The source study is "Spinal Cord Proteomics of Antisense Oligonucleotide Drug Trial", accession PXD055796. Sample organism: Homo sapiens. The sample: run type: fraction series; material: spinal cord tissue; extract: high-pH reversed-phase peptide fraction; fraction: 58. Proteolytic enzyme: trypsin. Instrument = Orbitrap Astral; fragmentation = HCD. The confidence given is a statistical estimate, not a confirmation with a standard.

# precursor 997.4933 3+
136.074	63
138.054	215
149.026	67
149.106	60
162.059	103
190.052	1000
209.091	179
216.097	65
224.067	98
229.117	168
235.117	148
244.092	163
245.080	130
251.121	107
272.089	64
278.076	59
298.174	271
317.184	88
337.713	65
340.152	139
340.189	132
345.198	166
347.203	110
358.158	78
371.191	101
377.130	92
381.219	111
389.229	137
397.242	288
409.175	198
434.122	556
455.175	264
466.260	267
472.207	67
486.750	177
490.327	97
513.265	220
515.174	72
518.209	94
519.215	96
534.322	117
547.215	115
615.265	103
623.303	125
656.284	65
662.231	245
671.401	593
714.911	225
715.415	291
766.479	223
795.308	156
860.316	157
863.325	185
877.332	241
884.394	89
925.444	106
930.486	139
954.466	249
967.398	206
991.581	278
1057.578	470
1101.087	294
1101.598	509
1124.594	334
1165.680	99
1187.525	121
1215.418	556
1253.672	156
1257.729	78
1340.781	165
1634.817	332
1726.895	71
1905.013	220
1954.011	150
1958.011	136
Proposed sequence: (ac)-M(ox)EDLDQSPLVSSSDSPPRPQPAFK(tmtpro)
Match confidence: good, 90%
Other candidates: -
Modifications: acetylation on the N-terminus, oxidation on M1 and a TMTpro tag on K24 | Formula: C123[13C]7H205N31[15N]2O45S | Calculated mass: 2989.4664 Da | Explained intensity: 38% | Bonds covered: 10 of 23 | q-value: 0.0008 | Protein match: Reticulon-4 (RTN4, Q9NQC3) | Location: 1-24 | Taxon: Homo sapiens | Residues the ladder does not order: E2-D3, P8-D14, P16-R18, P19-Q20, P21-K24
Peaks accounted for: 766.479 = y_4 | 991.581 = y_6 | 671.401 = y_9++ | 714.911 = y_10++ | 1057.578 = y_17++ | 1101.087 = y_18++ | 190.052 = b_1 | 434.122 = b_3 | 547.215 = b_4 | 662.231 = b_5 | 877.332 = b_7 | 162.059 = a_1 | 298.174 = internal SPL | 358.158 = internal EDL | 377.130 = internal SSSD | 397.242 = internal SPLV | 715.415 = y_10++ isotope